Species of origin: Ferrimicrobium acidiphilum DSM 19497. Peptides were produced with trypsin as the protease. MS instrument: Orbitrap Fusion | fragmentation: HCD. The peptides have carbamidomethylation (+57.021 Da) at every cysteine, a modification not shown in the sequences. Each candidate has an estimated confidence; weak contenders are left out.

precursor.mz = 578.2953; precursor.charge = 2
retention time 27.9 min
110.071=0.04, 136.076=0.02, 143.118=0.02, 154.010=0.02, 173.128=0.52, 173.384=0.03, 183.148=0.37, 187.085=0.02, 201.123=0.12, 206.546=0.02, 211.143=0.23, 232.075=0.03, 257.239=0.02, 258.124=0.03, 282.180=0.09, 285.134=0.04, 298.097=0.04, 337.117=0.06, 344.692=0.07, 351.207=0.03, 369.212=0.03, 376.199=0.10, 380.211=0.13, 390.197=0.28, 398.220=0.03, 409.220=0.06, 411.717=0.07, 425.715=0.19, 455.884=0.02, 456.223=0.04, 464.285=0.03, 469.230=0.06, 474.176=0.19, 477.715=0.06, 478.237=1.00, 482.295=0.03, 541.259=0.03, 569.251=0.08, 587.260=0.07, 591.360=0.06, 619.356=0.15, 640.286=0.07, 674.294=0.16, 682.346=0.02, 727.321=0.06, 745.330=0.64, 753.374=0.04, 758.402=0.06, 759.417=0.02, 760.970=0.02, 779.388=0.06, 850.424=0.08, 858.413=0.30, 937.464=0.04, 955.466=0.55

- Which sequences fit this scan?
  SIPLASLHCAS
Confidence: very high

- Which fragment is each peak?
    110.071 H immonium
  173.128 a2
  183.148 int. IP-CO
  201.123 b2
  211.143 int. IP
  232.075 int. CA
  282.180 int. PLA
  298.097 int. HC
  337.117 y3
  369.212 int. PLAS
  409.220 int. ASLH
  464.285 b5-H2O
  469.230 y9-H2O++
  474.176 y4
  478.237 y9++
  482.295 b5
  569.251 y5-H2O
  587.260 y5
  619.356 int. PLASLH
  674.294 y6
  727.321 y7-H2O
  745.330 y7
  858.413 y8
  937.464 y9-H2O
  955.466 y9

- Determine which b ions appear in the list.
  b2 and b5.

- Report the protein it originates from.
  Uncharacterized protein (FEAC_24340, A0A0D8FRA0), residues 673 to 683.